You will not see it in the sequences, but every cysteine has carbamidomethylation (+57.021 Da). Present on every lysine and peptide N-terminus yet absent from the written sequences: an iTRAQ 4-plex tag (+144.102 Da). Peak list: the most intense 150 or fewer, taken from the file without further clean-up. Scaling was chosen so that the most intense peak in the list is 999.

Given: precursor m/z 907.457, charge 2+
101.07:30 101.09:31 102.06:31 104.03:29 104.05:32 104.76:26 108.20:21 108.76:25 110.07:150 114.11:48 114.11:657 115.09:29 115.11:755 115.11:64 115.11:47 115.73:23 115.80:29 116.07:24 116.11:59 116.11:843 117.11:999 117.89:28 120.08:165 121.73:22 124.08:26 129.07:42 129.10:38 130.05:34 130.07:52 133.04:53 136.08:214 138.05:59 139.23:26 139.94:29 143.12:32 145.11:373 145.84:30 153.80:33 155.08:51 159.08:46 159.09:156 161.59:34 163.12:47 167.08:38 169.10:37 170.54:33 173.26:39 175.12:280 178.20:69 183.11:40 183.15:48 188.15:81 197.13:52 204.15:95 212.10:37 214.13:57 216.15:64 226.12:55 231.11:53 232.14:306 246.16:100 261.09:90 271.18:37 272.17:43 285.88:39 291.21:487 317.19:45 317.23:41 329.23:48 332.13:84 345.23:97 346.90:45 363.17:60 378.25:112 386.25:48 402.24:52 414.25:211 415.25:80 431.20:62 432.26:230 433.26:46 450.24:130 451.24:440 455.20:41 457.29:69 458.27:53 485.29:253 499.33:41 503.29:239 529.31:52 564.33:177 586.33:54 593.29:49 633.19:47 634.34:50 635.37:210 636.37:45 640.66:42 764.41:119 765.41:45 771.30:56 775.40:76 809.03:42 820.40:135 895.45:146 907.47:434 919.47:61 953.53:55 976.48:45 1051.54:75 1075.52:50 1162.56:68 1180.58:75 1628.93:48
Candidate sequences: {"SISAMEGVMEALCK": "near certain, 99%"}
Modifications: only the fixed ones; Calculated mass: 1812.9027 Da; Explained intensity: 63%; Bonds covered: 13 of 13; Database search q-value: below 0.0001; From protein: Dynein axonemal heavy chain 17 (Dnah17, A2A520); Residues: 1238-1251; Taxon: Mus musculus; Measured neutral mass: 1812.899 Da
Annotation: 117.11 = tag reporter, 116.11 = tag reporter, 115.11 = tag reporter, 114.11 = tag reporter, 291.21 = y1, 451.24 = y2, 145.11 = intact tag, 232.14 = b1, 485.29 = b4-H2O, 503.29 = b4, 432.26 = b3, 414.25 = b3-H2O, 635.37 = y4, 564.33 = y3, 895.45 = y6, 820.40 = b7, 764.41 = y5, 345.23 = b2, 204.15 = a1, 261.09 = int ME, 332.13 = int AME, 415.25 = b3-H2O iso1, 1051.54 = y8, 1180.58 = y9, 1162.56 = y9-H2O, 115.11 = tag reporter, 919.47 = b8, 116.11 = tag reporter, 133.04 = C(cam) immonium, 634.34 = b5, 114.11 = tag reporter, 115.11 = tag reporter, 159.08 = int SA, 433.26 = b3 iso1, 765.41 = y5 iso1, 636.37 = y4 iso1, 317.23 = a2, 104.05 = M immonium, 102.06 = E immonium

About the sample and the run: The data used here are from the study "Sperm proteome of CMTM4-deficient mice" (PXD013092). The sample was taken from Mus musculus. Sample details: material: sperm; itraq mix: Cmtm4 knockout and wild type. Digestion of the proteins employed trypsin. MS/MS acquired on Q Exactive.